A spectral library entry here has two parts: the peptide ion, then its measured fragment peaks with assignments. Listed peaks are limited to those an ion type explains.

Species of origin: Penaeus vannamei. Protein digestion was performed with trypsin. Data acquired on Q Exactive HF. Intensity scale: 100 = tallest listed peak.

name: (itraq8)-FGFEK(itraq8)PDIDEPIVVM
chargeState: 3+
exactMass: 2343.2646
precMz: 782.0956
mass_to_charge: [102.055, 104.053, 150.058, 249.127, 326.173, 441.199, 570.239, 609.359, 715.401, 771.945, 785.408, 829.455, 893.977, 942.503, 999.047]
intensity: [18, 14, 52, 48, 15, 17, 13, 89, 54, 16, 13, 86, 100, 36, 37]
ion: ["imm E", "imm M", "y1", "y2", "int PDI", "int PDID", "int PDIDE", "b5 2+", "b7 2+", "b8 2+", "b4", "b9 2+", "b10 2+", "b11 2+", "b12 2+"]
Chance of being right: 0.99

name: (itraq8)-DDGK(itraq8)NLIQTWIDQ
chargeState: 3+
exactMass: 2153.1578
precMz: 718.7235
mass_to_charge: [101.071, 130.050, 147.076, 159.091, 201.121, 229.117, 244.093, 245.075, 260.139, 262.103, 288.134, 375.187, 420.234, 512.792, 535.260, 569.812, 626.356, 682.896, 746.928, 788.445, 797.449]
intensity: [14, 51, 79, 100, 11, 13, 21, 26, 9, 92, 20, 8, 38, 11, 34, 50, 88, 65, 57, 60, 36]
ion: ["imm Q", "y1-NH3", "y1", "imm W", "int ID-CO", "int ID", "y2-H2O", "y2-NH3", "int TW-CO", "y2", "int TW", "y3", "b1", "b4 2+", "b2", "b5 2+", "b6 2+", "b7 2+", "b8 2+", "b9-H2O 2+", "b9 2+"]
Chance of being right: 0.99

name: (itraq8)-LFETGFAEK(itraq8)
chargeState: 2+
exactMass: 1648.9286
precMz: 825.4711
mass_to_charge: [305.209, 390.297, 418.294, 451.315, 537.370, 565.363, 580.359, 651.398, 694.405, 795.453, 852.482, 855.490, 956.529, 999.550, 1070.592, 1085.587, 1199.622, 1232.643]
intensity: [45, 16, 100, 74, 11, 29, 13, 14, 36, 13, 14, 13, 19, 14, 13, 14, 17, 25]
ion: ["tag ion", "a1", "b1", "y1", "a2", "b2", "y2", "y3", "b3", "b4", "b5", "y5", "y6", "b6", "b7", "y7", "b8", "y8"]
Chance of being right: 0.99

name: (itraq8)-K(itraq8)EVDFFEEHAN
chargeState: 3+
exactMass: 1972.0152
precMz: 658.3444
mass_to_charge: [102.055, 110.071, 133.060, 187.071, 341.156, 369.259, 433.779, 483.313, 540.826, 614.363, 687.896, 752.417, 816.939]
intensity: [9, 100, 6, 6, 8, 8, 14, 6, 33, 11, 14, 19, 24]
ion: ["imm E", "imm H", "y1", "y2-NH3", "y3", "b1 2+", "b2 2+", "b3 2+", "b4 2+", "b5 2+", "b6 2+", "b7 2+", "b8 2+"]
Chance of being right: 0.99

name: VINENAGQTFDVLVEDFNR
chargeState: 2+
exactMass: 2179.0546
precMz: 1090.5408
mass_to_charge: [102.055, 175.119, 185.165, 213.160, 243.109, 327.202, 358.133, 371.170, 429.174, 436.231, 551.259, 680.300, 779.370, 991.523, 1106.548, 1253.616, 1354.665, 1539.749]
intensity: [32, 48, 61, 43, 24, 37, 31, 22, 30, 100, 49, 71, 59, 50, 37, 37, 50, 44]
ion: ["imm E", "y1", "a2", "b2", "int NAG", "b3", "int NEN", "int NAGQ", "int NENA", "y3", "y4", "y5", "y6", "y8", "y9", "y10", "y11", "y13"]
Chance of being right: 0.99

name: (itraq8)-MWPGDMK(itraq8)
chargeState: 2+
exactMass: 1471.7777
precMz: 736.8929
mass_to_charge: [270.108, 408.251, 436.247, 451.313, 582.351, 594.329, 622.319, 719.388, 754.409, 851.454, 891.420, 1037.535]
intensity: [10, 18, 100, 70, 29, 25, 35, 7, 7, 51, 12, 14]
ion: ["int PGD", "a1", "b1", "y1", "y2", "a2", "b2", "b3", "y4", "y5", "b5", "y6"]
Chance of being right: 0.98